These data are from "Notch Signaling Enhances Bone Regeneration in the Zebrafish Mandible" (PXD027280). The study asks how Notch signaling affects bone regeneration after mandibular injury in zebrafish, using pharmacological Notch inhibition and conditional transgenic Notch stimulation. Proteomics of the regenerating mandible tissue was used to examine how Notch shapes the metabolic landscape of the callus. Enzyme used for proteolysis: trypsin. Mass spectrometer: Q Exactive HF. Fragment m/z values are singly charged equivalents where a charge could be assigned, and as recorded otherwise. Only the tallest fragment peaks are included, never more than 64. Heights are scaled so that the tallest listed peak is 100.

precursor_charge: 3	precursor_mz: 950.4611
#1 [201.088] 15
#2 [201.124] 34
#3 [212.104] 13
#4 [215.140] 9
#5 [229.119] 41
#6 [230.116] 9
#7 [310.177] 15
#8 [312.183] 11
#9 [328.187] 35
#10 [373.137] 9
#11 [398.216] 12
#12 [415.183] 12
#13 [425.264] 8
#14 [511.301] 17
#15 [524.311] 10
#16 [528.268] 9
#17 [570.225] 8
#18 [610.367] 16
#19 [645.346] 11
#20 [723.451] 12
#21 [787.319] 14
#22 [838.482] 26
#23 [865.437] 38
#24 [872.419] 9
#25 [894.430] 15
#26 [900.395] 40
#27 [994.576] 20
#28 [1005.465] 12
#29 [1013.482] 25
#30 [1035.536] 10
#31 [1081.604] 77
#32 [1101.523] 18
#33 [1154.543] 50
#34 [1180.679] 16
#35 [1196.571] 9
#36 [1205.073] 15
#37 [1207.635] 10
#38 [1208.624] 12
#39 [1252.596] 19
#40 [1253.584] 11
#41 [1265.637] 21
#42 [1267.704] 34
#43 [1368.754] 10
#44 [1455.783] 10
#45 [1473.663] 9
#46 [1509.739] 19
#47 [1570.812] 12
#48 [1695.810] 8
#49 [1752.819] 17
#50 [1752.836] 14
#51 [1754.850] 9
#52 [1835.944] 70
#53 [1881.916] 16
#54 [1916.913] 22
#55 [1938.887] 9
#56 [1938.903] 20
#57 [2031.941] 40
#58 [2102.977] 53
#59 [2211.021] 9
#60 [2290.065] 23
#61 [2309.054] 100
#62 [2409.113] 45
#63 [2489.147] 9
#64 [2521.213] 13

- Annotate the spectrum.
  201.124 is a2; 229.119 is b2; 310.177 is b3-H2O; 312.183 is y2; 328.187 is b3; 425.264 is y3; 524.311 is b5-H2O; 645.346 is y5; 865.437 is y7; 1005.465 is y19^2; 1035.536 is y9; 1154.543 is y22^2; 1205.073 is y23^2; 1252.596 is y11; 1509.739 is y14; 1695.810 is y16; 1752.819 is y17; 1938.887 is y18; 2211.021 is y21; 2290.065 is y22-H2O; 2409.113 is y23; 2521.213 is b25-NH3

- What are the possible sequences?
  EVVITPNSAWGGEGSLGC(cam)GIGYGYLHR, probability 0.99

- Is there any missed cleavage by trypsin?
  Count: 0.

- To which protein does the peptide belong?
  Golgi reassembly stacking protein 2, 55kDa (gorasp2, Q6PC76), residues 175 to 201.

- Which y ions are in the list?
  y2, y3, y5, y7, y9, y11, y14, y16, y17, y18, y19, y21, y22 and y23.